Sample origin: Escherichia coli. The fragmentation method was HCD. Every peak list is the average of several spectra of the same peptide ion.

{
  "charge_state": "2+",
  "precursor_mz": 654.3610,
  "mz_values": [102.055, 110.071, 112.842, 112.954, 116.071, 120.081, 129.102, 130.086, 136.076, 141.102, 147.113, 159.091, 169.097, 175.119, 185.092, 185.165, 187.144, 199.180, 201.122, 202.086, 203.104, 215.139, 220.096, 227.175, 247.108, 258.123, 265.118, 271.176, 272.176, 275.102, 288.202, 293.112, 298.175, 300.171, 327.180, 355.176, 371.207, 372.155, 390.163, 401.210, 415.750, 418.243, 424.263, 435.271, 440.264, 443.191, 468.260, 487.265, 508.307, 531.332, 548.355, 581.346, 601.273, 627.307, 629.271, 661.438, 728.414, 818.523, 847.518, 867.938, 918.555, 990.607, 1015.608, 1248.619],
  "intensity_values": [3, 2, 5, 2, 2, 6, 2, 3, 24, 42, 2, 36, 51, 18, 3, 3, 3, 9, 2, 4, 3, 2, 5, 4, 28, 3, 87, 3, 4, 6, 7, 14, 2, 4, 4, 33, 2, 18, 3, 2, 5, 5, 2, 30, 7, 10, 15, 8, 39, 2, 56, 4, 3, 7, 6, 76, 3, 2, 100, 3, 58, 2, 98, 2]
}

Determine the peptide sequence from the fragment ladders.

Precursor m/z 654.3610 at 2+ works out to 1306.707 Da neutral mass.

Here is the y series, read from the C-terminus and starting from water plus a proton (19.018):
y1 175.119: +156.101 = R
y2 288.202: +113.083 = L/I
y3 435.271: +147.069 = F
y4 548.355: +113.084 = L/I
y5 661.438: +113.083 = L/I
y6 847.518: +186.080 = W
y7 918.555: +71.037 = A
y8 1015.608: +97.053 = P
What remains between the final y ion and the whole peptide (MH+)? 292.11 = a gap that fits E + Y (order open)

b ions in order from the N-terminus, measured from a proton (1.007):
b2 293.112: +292.105 = a gap that fits E + Y (order open)
b3 390.163: +97.051 = P

So far the sequence reads [292.105 Da]PAWLLFLR, with masses in place of the unread parts. I and L are not distinguished.

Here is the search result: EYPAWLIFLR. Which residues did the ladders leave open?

- EY: calculated 292.106, observed 292.105
Its calculated mass is 1306.707 Da, and the precursor gives 1306.707.

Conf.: 0.99
Assignments: [(847.518, "y6"), (1015.608, "y8"), (265.118, "a2"), (661.438, "y5"), (918.555, "y7"), (548.355, "y4"), (169.097, "internal PA"), (141.102, "internal PA-CO"), (508.307, "y8^2+"), (159.091, "imm. W"), (355.176, "internal PAW"), (435.271, "y3"), (136.076, "imm. Y"), (372.155, "b3-H2O"), (175.119, "y1"), (468.260, "internal PAWL"), (293.112, "b2"), (443.191, "b4-H2O"), (199.180, "internal LI-CO"), (288.202, "y2"), (120.081, "imm. F"), (275.102, "b2-H2O"), (629.271, "b5-H2O"), (415.750, "y6-NH3^2+"), (418.243, "y3-NH3"), (272.176, "internal WL-CO"), (581.346, "internal PAWLI"), (300.171, "internal WL"), (227.175, "internal LI"), (102.055, "a1"), (271.176, "y2-NH3"), (728.414, "internal PAWLIF"), (258.123, "internal AW"), (390.163, "b3"), (424.263, "y6^2+"), (371.207, "internal AWL"), (531.332, "y4-NH3")]